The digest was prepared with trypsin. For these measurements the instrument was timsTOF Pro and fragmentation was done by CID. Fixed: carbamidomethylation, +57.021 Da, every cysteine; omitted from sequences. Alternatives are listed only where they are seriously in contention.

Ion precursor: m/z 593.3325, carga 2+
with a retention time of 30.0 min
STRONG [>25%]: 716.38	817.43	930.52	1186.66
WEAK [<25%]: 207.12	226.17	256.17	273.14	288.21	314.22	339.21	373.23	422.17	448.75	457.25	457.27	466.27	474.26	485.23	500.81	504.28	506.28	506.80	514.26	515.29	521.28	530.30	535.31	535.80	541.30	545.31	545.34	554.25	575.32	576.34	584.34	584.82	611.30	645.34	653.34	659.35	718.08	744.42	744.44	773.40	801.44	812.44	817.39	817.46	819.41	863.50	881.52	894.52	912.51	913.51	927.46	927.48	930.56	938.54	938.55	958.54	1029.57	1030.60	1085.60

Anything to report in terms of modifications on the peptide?
No reportable modification.

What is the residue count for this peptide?
It has 12 residues.

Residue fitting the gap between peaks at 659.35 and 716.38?
They sit 57.03 apart, and that matches glycine (G) (residue mass 57.02).

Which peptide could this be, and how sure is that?
VGVLTGNAGEIR, 99%

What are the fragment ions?
256.17 is b3, 288.21 is y2, 457.25 is y4-NH3, 474.26 is y4, 506.28 is y10-H2O(2+), 515.29 is y10(2+), 545.31 is y5, 584.34 is precursor-H2O(2+), 584.82 is precursor-NH3(2+), 659.35 is y6, 716.38 is y7, 817.43 is y8, 912.51 is y9-H2O, 930.52 is y9, 1029.57 is y10

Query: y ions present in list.
y2, y4, y5, y6, y7, y8, y9 and y10.

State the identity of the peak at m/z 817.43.
m/z 817.43 corresponds to y8, i.e. the last 8 residues (TGNAGEIR), charge 1+.

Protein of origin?
Peroxidase 45 (PER45, Q96522), residues 307 to 318.